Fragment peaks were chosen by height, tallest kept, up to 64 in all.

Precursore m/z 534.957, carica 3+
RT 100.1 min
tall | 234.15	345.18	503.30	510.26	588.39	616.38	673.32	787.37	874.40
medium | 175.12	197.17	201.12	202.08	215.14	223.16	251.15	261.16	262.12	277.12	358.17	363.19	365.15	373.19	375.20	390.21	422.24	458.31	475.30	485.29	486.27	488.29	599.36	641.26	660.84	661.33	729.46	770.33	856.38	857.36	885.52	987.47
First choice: KNFIIISNYFESK
Assignment confidence: secure
Also possible: none close
Calculated monoisotopic mass: 1601.8453 Da
Share of listed intensity explained: 81%
Bond coverage: 9 of 12
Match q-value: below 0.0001
Observed mass: 1601.849 Da
Residues the ladder does not order: K1-F3, S12-K13
Peaks accounted for: 234.15 -> y2; 363.19 -> y3; 510.26 -> y4; 673.32 -> y5; 787.37 -> y6; 874.40 -> y7; 987.47 -> y8; 390.21 -> b3; 503.30 -> b4; 616.38 -> b5; 729.46 -> b6; 345.18 -> y3-H2O; 770.33 -> y6-NH3; 856.38 -> y7-H2O; 857.36 -> y7-NH3; 373.19 -> b3-NH3; 485.29 -> b4-H2O; 486.27 -> b4-NH3; 599.36 -> b5-NH3; 475.30 -> a4; 588.39 -> a5; 201.12 -> internal-IS; 202.08 -> internal-SN; 261.16 -> internal-FI; 262.12 -> internal-NF; 277.12 -> internal-FE; 365.15 -> internal-SNY; 375.20 -> internal-NFI

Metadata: Organism: Mus musculus. The digest was prepared with trypsin. Fragmentation by HCD; spectra measured on Orbitrap Exploris 480.